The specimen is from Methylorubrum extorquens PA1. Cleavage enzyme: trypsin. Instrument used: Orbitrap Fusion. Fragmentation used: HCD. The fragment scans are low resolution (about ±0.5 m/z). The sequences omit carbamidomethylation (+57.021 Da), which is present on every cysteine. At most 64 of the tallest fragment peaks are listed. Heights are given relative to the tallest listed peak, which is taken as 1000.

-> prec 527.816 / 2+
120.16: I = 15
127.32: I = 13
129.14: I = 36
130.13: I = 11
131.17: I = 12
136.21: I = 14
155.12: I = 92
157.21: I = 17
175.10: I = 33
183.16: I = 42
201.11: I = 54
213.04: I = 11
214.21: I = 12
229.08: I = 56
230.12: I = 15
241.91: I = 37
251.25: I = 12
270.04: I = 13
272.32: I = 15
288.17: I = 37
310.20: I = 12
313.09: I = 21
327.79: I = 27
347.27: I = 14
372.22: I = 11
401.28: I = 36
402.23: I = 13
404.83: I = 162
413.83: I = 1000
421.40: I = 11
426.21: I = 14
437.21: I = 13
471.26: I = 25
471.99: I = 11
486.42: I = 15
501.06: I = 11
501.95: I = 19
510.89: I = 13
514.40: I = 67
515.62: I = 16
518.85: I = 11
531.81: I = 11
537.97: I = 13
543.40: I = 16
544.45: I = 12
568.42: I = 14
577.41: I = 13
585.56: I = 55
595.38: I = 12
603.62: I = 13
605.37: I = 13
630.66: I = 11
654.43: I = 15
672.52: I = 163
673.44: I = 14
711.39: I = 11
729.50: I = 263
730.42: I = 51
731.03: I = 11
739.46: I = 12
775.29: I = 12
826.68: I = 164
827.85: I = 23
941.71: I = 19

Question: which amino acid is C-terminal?
That is arginine (R).

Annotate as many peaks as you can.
{"y8++": 413.83, "y7+": 729.50, "y8+": 826.68, "y6+": 672.52, "y8-H2O++": 404.83, "y4+": 514.40, "b2+": 229.08, "y5+": 585.56, "a2+": 201.11, "y7+ M+1": 730.42, "y2+": 288.17, "y3+": 401.28, "y1+": 175.10, "y9++": 471.26, "y8+ M+1": 827.85, "y6+ M+1": 673.44, "y3+ M+1": 402.23}

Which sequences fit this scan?
LDPGSALLLR, probability 99%

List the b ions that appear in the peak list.
b2.

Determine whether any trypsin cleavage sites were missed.
The peptide contains none.

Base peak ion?
m/z 413.83 is identified as y8++, representing the last 8 residues (PGSALLLR), charge 2+.

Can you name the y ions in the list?
y1, y2, y3, y4, y5, y6, y7, y8 and y9.